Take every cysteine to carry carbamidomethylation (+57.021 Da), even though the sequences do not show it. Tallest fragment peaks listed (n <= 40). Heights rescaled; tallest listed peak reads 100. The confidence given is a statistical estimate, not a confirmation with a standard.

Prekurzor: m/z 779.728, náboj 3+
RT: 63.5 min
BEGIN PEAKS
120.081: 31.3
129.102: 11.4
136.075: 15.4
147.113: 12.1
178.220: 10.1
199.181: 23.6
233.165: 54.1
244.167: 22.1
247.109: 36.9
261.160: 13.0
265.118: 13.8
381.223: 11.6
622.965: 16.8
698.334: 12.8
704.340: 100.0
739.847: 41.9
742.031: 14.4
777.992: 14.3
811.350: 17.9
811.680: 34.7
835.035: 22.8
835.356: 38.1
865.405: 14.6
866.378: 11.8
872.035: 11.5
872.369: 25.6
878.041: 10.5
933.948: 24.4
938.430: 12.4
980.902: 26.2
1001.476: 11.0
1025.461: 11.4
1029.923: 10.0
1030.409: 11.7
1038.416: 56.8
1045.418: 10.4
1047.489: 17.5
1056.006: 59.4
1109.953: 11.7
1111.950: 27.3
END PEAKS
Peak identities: 147.113 = y1 +K | 381.223 = y3 +PH | 1001.476 = y8 | 865.405 = y14^2 | 933.948 = y15^2 +H | 1056.006 = y17^2 +PF | 704.340 = y17^3 | 742.031 = y18^3 +L | 129.102 = y1-H2O | 1047.489 = y17-NH3^2 | 199.181 = a2 | 120.081 = Imm-F | 136.075 = Imm-Y
Peptide: ILPFHSVIYHEDDINYPHK, probability 90%
Modifications: none; Molecular formula: C110H157N27O30; Calculated mass: 2336.1590 Da; Matched intensity: 37%; Backbone bonds with an ion: 7 of 18; Protein match: Disintegrin and metalloproteinase domain-containing protein 10 (Adam10, O35598); Protein positions: 148-166

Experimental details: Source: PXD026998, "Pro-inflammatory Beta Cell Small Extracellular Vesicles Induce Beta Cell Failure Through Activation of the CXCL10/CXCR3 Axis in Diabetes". The material is from Mus musculus. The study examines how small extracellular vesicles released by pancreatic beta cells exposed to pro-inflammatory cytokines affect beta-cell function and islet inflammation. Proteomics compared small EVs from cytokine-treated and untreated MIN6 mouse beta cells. Sample details: strain: MIN6; material: small extracellular vesicles from beta cells. Protease used: trypsin. The spectra come from Orbitrap Fusion Lumos, and fragmentation was by HCD.